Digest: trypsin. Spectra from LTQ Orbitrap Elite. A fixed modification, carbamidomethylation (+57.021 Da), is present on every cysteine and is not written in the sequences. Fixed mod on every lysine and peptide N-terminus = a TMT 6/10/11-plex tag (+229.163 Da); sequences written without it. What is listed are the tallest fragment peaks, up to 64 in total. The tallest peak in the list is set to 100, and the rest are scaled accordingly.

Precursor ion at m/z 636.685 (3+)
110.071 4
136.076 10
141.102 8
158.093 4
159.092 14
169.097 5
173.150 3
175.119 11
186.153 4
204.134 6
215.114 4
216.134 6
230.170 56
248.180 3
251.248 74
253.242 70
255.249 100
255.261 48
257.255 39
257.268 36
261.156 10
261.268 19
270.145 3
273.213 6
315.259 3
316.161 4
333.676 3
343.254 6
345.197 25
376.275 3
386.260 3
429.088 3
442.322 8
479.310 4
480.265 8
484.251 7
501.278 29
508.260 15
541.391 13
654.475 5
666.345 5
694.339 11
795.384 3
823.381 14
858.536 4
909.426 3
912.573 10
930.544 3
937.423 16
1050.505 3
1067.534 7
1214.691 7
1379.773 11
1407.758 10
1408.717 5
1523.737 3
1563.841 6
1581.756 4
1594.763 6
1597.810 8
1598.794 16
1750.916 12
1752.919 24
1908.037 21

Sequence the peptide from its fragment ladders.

Given a precursor m/z of 636.685 and a charge of 3+, the neutral mass equals 1907.033 Da.

y fragments, read from the C-terminus, starting with one water and one proton (19.018):
y1 175.119: +156.101 = R
y? 501.278: +326.159 = a gap, left open
y? 858.536: +357.258 = K(+229.16)
y? 1563.841: +705.305 = a gap, left open
From the final y ion to the full peptide (MH+): 344.20 = D with the terminal +229.16

From a start of one proton (1.007), the b ions read from the N-terminal end:
b1 345.197: +344.190 = D with the terminal +229.16
b2 508.260: +163.063 = Y
b3 694.339: +186.079 = W
b4 823.381: +129.042 = E
b5 937.423: +114.042 = N
b6 1050.505: +113.082 = L/I
b7 1407.758: +357.253 = K(+229.16)

Reading, N- to C-terminus: DYWENLK<326.159>R (unresolved stretches are given as masses). L is written for L/I.

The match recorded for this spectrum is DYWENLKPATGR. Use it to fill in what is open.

PATG weighs 326.159, for the gap of 326.159.
Calculated mass 1907.031 Da; observed 1907.033 Da.

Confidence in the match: almost certain
Ions assigned: y1 at 175.119 | y5 at 501.278 | y6 at 858.536 | y11 at 1563.841 | b1 at 345.197 | b2 at 508.260 | b3 at 694.339 | b4 at 823.381 | b5 at 937.423 | b6 at 1050.505 | b7 at 1407.758 | y1-NH3 at 158.093 | y2-NH3 at 215.114 | y3-NH3 at 316.161 | y5-NH3 at 484.251 | a2 at 480.265 | a3 at 666.345 | a4 at 795.384 | a5 at 909.426 | a7 at 1379.773 | precursor at 1908.037 | int PAT at 270.145 | Imm-Y at 136.076 | Imm-W at 159.092 | cleaved tag at 230.170